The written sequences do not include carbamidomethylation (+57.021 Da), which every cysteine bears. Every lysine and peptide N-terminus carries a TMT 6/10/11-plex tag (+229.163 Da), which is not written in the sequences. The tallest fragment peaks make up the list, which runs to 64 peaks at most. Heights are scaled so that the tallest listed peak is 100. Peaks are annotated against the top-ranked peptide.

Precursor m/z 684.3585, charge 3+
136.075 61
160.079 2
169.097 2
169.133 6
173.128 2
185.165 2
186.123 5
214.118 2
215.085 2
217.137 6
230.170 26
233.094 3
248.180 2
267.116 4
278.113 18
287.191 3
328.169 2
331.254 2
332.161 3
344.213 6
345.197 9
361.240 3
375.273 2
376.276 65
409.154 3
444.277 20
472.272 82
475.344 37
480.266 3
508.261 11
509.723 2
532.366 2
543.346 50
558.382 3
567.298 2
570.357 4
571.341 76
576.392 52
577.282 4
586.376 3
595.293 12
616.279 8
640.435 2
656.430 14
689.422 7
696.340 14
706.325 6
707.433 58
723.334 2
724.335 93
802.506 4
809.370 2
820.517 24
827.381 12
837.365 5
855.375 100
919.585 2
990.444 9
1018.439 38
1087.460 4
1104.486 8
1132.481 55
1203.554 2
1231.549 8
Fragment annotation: 855.375 [b5] | 724.335 [b4] | 376.276 [y1] | 136.075 [imm. Y] | 707.433 [y4] | 1132.481 [b7] | 576.392 [y3] | 1018.439 [b6] | 475.344 [y2] | 230.170 [tag ion] | 820.517 [y5] | 278.113 [YN internal] | 696.340 [a4] | 595.293 [b3] | 827.381 [a5] | 508.261 [b2] | 990.444 [a6] | 345.197 [b1] | 1231.549 [b8] | 1104.486 [a7] | 689.422 [y4-H2O] | 706.325 [b4-H2O] | 186.123 [NV-CO internal] | 837.365 [b5-H2O] | 577.282 [b3-H2O] | 802.506 [y5-H2O] | 409.154 [MYN internal] | 480.266 [a2] | 558.382 [y3-H2O] | 233.094 [MT internal] | 1203.554 [a8] | 215.085 [MT-H2O internal] | 567.298 [a3] | 919.585 [y6] | 214.118 [NV internal]
Peptide: DYSEMYNVIMTVK
Confidence: 99%
Other candidates: n/a
Molecular formula: C86[13C]8H149N17[15N]2O27S2
Explained intensity: 71%
Backbone bonds with an ion: 12 of 12
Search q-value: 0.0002
Organism: Rattus norvegicus
Order taken from the database: none

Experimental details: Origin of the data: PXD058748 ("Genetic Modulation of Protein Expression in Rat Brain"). The sample analysed here came from Rattus norvegicus. Conditions of this sample: material: whole brain. Peptides were produced with trypsin as the protease. Tandem mass spectra were obtained on Orbitrap Fusion by means of HCD fragmentation.